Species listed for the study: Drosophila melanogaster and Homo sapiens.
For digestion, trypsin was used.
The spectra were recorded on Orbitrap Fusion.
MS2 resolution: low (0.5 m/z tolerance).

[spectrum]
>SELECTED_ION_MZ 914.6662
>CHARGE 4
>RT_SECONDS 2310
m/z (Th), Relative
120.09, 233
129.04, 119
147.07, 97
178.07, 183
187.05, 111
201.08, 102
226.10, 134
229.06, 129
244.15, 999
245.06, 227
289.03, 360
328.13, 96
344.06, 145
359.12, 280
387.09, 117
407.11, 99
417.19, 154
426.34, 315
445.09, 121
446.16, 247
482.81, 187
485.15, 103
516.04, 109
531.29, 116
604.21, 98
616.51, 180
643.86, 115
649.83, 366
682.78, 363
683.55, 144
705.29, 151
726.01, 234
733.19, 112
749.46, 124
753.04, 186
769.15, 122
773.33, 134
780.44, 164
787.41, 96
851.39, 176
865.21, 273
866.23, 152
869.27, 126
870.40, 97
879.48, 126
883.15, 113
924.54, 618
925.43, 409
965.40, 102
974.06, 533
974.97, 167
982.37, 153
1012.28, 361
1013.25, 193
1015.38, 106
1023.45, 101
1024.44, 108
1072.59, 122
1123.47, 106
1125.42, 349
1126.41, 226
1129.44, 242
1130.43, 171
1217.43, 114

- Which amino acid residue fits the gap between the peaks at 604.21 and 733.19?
  The two peaks differ by 128.98; this matches glutamate (E), residue mass 129.04.

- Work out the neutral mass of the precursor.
  That works out to 3654.636 Da: (m/z − 1.00728) × 4.

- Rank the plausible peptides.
  * C(cam)QPFAEAGAEVKDTPMDVVEAADVIFC(cam)C(cam)VSDPK | 0.99

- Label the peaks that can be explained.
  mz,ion
147.07,y1+ +K
244.15,y2+ +P
359.12,y3+ +D
446.16,y4+ +S
705.29,y6+ +C(cam)V
865.21,y7+ +C(cam)
1012.28,y8+ +F
1125.42,y9+ +I
289.03,b2+ +C(cam)Q
604.21,b5+ +PFA
733.19,b6+ +E
753.04,b14++
924.54,b17++ +PMD
974.06,b18++ +V
1023.45,b19++ +V
129.04,y1-H2O+
226.10,y2-H2O+
1123.47,b21++ or y31+++
120.09,imm F
866.23,y7+ isotope
1013.25,y8+ isotope
1126.41,y9+ isotope